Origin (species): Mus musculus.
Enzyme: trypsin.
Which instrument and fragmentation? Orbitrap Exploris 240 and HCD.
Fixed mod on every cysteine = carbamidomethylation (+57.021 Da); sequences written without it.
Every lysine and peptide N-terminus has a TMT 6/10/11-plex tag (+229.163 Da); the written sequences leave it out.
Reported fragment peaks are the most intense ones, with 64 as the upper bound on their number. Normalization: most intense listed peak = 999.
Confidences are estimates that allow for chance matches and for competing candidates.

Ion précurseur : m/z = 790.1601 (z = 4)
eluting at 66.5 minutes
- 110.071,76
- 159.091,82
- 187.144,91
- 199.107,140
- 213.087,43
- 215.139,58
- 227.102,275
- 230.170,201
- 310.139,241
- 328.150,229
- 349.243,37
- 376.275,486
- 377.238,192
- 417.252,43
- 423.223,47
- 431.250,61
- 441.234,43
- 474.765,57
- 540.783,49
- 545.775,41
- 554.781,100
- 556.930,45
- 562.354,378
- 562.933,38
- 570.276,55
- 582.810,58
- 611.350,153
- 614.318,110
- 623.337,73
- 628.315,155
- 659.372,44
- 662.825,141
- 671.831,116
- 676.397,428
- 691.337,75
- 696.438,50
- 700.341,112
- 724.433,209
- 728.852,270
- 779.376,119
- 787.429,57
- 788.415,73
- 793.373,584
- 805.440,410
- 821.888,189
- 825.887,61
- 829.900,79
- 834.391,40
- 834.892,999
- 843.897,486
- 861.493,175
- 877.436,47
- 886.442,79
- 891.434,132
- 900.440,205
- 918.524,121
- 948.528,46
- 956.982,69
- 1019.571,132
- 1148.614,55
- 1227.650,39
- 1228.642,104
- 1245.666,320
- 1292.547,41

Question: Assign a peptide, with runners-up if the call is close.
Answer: FPHLHSCFSGGETLLPETLENWK, 99%

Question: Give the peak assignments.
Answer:
376.275  y1
562.354  y2
676.397  y3
805.440  y4
918.524  y5
1019.571  y6
1148.614  y7
1245.666  y8
623.337  y8²⁺
377.238  b1
611.350  b3
724.433  b4
861.493  b5
431.250  b5²⁺
948.528  b6
474.765  b6²⁺
554.781  b7²⁺
628.315  b8²⁺
671.831  b9²⁺
700.341  b10²⁺
728.852  b11²⁺
793.373  b12²⁺
843.897  b13²⁺
562.933  b13³⁺
900.440  b14²⁺
956.982  b15²⁺
659.372  y3-NH3
787.429  y4-H2O
788.415  y4-NH3
1227.650  y8-H2O
1228.642  y8-NH3
545.775  b7-H2O²⁺
662.825  b9-H2O²⁺
691.337  b10-H2O²⁺
834.892  b13-H2O²⁺
891.434  b14-H2O²⁺
349.243  a1
696.438  a4
187.144  int. TL-CO
199.107  int. PE-CO
215.139  int. TL
227.102  int. PE
310.139  int. PET-H2O
328.150  int. PET
441.234  int. LPET
570.276  int. PETLE
110.071  Imm-H
159.091  Imm-W
230.170  tag ion

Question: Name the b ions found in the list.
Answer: b1, b3, b4, b5, b6, b7, b8, b9, b10, b11, b12, b13, b14 and b15.

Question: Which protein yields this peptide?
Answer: Acyl-coenzyme A synthetase ACSM2, mitochondrial (Acsm2, Q8K0L3), residues 329 to 351.